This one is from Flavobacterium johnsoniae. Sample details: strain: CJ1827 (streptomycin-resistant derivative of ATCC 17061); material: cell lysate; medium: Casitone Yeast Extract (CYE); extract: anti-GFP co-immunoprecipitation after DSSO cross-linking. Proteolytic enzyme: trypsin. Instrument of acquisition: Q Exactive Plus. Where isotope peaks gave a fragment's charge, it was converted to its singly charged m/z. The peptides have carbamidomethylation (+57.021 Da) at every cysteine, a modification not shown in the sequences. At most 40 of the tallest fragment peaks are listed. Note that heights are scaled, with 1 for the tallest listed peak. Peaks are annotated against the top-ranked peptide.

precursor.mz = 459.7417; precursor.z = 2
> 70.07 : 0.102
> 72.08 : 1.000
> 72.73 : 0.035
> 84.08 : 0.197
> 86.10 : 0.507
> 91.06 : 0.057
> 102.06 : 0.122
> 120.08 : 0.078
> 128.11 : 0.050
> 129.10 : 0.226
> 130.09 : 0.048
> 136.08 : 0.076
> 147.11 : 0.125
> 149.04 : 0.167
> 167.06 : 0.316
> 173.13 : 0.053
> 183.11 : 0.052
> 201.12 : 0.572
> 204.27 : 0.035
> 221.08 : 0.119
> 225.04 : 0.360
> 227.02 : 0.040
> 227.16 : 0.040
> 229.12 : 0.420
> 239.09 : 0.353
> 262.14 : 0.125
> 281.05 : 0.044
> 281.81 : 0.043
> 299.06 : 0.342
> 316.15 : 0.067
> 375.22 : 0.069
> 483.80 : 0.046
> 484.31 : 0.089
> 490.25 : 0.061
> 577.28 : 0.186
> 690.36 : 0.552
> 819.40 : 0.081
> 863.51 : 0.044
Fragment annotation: 72.08 imm V | 201.12 a2 | 690.36 y6 | 86.10 imm L/I | 229.12 b2 | 129.10 y1-H2O | 84.08 imm K-NH3 | 577.28 y5 | 147.11 y1 | 262.14 y2 | 102.06 imm E | 819.40 y7 | 375.22 y3 | 316.15 internal ISD | 490.25 y4 | 130.09 y1-NH3
Interpretation: VEISDLDK (prob. 99%)
Modifications: none
Molecular formula: C39H67N9O16
Calculated mass: 917.4706 Da
Intensity explained: 63%
Order not fixed by the main ion series: none